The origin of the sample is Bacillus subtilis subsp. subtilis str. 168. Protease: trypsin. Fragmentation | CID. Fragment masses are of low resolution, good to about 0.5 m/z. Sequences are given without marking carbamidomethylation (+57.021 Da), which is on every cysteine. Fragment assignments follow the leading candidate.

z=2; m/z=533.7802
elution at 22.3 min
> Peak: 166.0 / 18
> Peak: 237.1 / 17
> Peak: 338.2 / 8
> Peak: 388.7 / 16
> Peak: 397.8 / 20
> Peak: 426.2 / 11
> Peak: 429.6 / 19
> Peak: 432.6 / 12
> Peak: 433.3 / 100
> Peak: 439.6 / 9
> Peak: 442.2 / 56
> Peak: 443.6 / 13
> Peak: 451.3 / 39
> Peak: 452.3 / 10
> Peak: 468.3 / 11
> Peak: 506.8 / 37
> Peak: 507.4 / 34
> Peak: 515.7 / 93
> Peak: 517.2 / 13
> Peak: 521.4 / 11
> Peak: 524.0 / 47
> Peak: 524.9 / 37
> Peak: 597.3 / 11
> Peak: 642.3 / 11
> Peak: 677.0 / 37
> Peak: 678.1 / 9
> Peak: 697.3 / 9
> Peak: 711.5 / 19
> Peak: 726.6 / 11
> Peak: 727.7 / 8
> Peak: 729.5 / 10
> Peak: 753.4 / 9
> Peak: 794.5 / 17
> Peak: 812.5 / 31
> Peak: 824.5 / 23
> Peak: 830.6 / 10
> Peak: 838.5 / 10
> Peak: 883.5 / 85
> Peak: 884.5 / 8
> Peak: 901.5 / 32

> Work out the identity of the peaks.
y1+ 166.0
y2+ 237.1
y3+ 338.2
y6+ 597.3
y7+ 753.4
y8+ 824.5
b7+ 729.5
b8+ 830.6
b9+ 901.5
b9++ 451.3
b7-H2O+ 711.5
b8-H2O+ 812.5
b9-H2O+ 883.5
a4+ or b9-H2O++ 442.2
b9-H2O+ 13C 884.5

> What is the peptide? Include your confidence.
EIARTGTTAF
Probability: 99%

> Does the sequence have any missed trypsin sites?
The missed-cleavage count is 1, with no cut after R4.

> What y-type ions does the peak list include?
y1, y2, y3, y6, y7 and y8.

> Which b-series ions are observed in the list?
b7, b8 and b9.

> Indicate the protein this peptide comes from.
Acetolactate synthase small subunit (ilvH, P37252), residues 146 to 155.